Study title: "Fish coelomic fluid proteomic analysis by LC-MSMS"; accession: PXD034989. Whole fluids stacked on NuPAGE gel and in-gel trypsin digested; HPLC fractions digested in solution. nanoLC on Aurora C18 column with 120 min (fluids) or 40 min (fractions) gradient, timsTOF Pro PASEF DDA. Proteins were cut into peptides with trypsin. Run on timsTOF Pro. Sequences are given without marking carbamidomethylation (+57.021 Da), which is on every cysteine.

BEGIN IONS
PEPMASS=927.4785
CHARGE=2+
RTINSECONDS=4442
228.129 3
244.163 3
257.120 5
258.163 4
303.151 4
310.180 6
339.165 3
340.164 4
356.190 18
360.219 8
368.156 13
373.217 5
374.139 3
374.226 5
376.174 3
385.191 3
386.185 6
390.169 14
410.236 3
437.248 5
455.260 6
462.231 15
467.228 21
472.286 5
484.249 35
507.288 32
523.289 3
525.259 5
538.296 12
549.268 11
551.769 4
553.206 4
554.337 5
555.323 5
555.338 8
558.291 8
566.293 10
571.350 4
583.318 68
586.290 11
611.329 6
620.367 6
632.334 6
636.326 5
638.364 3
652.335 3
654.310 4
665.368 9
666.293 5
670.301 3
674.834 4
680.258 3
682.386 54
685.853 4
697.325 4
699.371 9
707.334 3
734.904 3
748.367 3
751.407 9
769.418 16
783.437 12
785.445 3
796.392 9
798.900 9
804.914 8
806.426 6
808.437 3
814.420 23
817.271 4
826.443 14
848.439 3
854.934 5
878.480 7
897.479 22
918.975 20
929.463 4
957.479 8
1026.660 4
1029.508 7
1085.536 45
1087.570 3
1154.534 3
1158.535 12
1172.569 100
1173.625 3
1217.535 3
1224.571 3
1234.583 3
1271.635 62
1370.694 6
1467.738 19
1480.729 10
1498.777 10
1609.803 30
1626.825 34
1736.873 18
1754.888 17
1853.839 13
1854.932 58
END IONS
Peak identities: 339.165 -> b3-NH3, 356.190 -> b3, 360.219 -> y3, 455.260 -> int(QQVV), 467.228 -> b4-NH3, 484.249 -> b4, 507.288 -> y4, 555.323 -> a5, 566.293 -> b5-NH3, 583.318 -> b5, 620.367 -> y5, 636.326 -> y11^2, 665.368 -> b6-NH3, 682.386 -> b6, 685.853 -> y12^2, 751.407 -> b7-H2O, 769.418 -> b7, 783.437 -> y6, 804.914 -> y14-H2O^2, 808.437 -> b8-H2O, 826.443 -> b8, 897.479 -> y7, 918.975 -> precursor-NH3^2, 957.479 -> b9, 1085.536 -> y9, 1172.569 -> y10, 1234.583 -> b11, 1271.635 -> y11, 1370.694 -> y12, 1498.777 -> y13, 1609.803 -> y14-NH3, 1626.825 -> y14, 1736.873 -> y15-H2O, 1754.888 -> y15
Best hit: VQQQVVSGMNYIFNVK
Posterior probability: 99%
Not ruled out: none
Modifications: none; Mass error: -4.4 ppm; From protein: Cystatin-like (LOC113107348, A0A6P6Q021); Measured neutral mass: 1852.942 Da